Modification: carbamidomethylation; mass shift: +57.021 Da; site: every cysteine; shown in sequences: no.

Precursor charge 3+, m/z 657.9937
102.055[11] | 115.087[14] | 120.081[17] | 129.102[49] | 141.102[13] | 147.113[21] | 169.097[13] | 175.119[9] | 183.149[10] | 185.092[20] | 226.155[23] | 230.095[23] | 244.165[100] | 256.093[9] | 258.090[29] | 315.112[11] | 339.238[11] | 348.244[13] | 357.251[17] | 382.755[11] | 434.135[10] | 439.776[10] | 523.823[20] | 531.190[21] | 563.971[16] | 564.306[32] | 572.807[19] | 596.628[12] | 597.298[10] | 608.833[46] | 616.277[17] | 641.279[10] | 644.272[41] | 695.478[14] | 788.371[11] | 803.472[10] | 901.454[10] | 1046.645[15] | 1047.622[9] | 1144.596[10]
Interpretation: (+42.01)-AAPCGSELPANS(+79.97)PLKIPK
Chance of being right: 90%
Modifications: acetylation on the N-terminus and phosphorylation on S12; Monoisotopic mass: 1970.9537 Da; Error: +2.8 ppm; Species: Homo sapiens; Observed mass: 1970.959 Da; Residues whose order the peaks leave open: A1-A2, P3-L8, P9-S12, P13-K15
Fragment matches:
y1: 147.113
y2: 244.165
y3: 357.251
y6: 695.478
y6 2+: 348.244
y10 2+: 572.807
y16 3+: 596.628
b2: 185.092
y1-H2O: 129.102
y2-H2O: 226.155
y3-H2O: 339.238
y7-H3PO4 2+: 382.755
y8-H3PO4 2+: 439.776
y10-H3PO4: 1046.645
y10-H3PO4 2+: 523.823
internal PCG: 315.112
internal CGSE: 434.135
internal PCGSE: 531.190
internal PCGSEL: 644.272
imm(E): 102.055

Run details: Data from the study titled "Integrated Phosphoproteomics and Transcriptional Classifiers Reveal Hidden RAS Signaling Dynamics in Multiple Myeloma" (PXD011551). This one is from Homo sapiens. The sample: health: multiple myeloma; strain: AMO-1; extract: phosphopeptide enrichment (Fe3+-IMAC). Protease: trypsin. The fragmentation method was HCD, and the measurements were made on Q Exactive Plus.